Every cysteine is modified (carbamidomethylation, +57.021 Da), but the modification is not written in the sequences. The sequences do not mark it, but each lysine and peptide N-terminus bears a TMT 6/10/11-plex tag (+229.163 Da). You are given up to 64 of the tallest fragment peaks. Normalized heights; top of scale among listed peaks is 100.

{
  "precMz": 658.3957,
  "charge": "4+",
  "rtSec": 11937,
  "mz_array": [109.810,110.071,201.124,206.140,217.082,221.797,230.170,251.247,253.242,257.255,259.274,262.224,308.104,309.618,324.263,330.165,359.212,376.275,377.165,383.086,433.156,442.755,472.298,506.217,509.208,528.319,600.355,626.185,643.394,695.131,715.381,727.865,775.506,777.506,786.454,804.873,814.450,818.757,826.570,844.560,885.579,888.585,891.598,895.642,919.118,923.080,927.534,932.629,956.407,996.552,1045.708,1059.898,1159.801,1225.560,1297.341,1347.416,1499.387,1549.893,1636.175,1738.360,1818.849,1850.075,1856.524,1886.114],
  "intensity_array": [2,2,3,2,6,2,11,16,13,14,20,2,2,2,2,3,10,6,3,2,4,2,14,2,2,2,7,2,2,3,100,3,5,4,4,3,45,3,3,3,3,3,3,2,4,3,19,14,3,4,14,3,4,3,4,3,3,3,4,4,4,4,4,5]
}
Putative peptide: EIQDVISETDLLLAQKK (very strong, 99%)
Calculated mass: 2629.5511 Da; Precursor error: +1.0 ppm; Explained intensity: 58%; Bond coverage: 9 of 16; From protein: Tektin (MGAL_10B089700, A0A8B6FPY5); Position in protein: 122-138; Protein's organism: Mytilus galloprovincialis; Measured neutral mass: 2629.554 Da; Order not shown by the fragments: S7-L12, A14-K16
Peak annotations: b4 (715.381), b5 (814.450), b6 (927.534), y4 (932.629), b2 (472.298), y5 (1045.708), cleaved tag (230.170), b1 (359.212), b3 (600.355), int SE (217.082), y1 (376.275), a5 (786.454), b7-H2O (996.552), int SETD (433.156), int IS (201.124), int ISE (330.165), y3-NH3 (844.560)

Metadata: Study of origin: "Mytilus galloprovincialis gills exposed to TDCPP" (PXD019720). Organism of origin: Mytilus galloprovincialis. Conditions of this sample: run type: fraction series; material: gills; mixed conditions: control, solvent control (acetone) and TDCPP 10 µg/L at 7 and 28 days; extract: high pH reversed-phase peptide fraction; fraction: fraction 5. The proteins had been digested by trypsin. Data acquired on LTQ Orbitrap Elite.